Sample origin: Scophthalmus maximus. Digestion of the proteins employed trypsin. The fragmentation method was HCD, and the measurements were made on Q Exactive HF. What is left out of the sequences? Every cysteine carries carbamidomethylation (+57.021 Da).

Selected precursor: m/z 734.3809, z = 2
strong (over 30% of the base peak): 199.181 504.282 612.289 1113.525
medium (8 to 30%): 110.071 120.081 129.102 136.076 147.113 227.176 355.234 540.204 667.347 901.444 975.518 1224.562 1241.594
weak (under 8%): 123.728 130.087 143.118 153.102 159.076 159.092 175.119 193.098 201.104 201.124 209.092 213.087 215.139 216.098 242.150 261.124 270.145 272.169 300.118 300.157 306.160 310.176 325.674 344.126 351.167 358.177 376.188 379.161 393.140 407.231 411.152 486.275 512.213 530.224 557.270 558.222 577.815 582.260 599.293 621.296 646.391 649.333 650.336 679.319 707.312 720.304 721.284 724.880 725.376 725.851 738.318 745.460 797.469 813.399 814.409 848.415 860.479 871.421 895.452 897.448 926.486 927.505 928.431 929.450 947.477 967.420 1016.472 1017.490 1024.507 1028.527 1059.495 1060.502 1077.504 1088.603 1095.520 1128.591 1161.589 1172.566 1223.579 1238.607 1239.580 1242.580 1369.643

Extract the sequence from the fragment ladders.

From precursor m/z 734.3809 and charge 2+, the neutral mass comes to 1466.747 Da.

Starting from water plus a proton (19.018), the y series reads from the C-terminus:
y1 147.113: +128.095 = K
y2 310.176: +163.063 = Y
y3 407.231: +97.055 = P
y4 504.282: +97.051 = P
y5 667.347: +163.065 = Y
y6 814.409: +147.062 = F
y7 901.444: +87.035 = S
y8 1016.472: +115.028 = D
y9 1113.525: +97.053 = P
y10 1241.594: +128.069 = Q
What remains between the final y ion and the whole peptide (MH+)? 226.16 = a mass that would fit L/I + L/I

The b ladder begins at 1.007 (a proton) and is read from the N-terminus:
b2 227.176: +226.169 = a mass that would fit L/I + L/I
b3 355.234: +128.058 = Q

Combined: <226.169>QPDSFYPPYK. These steps give only the mass of each gap.

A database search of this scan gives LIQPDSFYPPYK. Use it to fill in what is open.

LI weighs 226.168, for the gap of 226.169.
Peptide mass: 1466.745 Da (calculated).

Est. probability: 99%
Fragment assignments:
1113.525: y9
504.282: y4
199.181: a2
612.289: y10-18^2
227.176: b2
355.234: b3
667.347: y5
136.076: imm Y
1224.562: y10-17
901.444: y7
1241.594: y10
120.081: imm F
147.113: y1
129.102: y1-18
1016.472: y8
407.231: y3
242.150: internal IQ
814.409: y6
557.270: y9^2
486.275: y4-18
1223.579: y10-18
130.087: y1-17
1095.520: y9-18
358.177: internal YPP
621.296: y10^2
310.176: y2
725.376: parent-18^2
213.087: internal PD
300.118: internal PDS
261.124: internal YP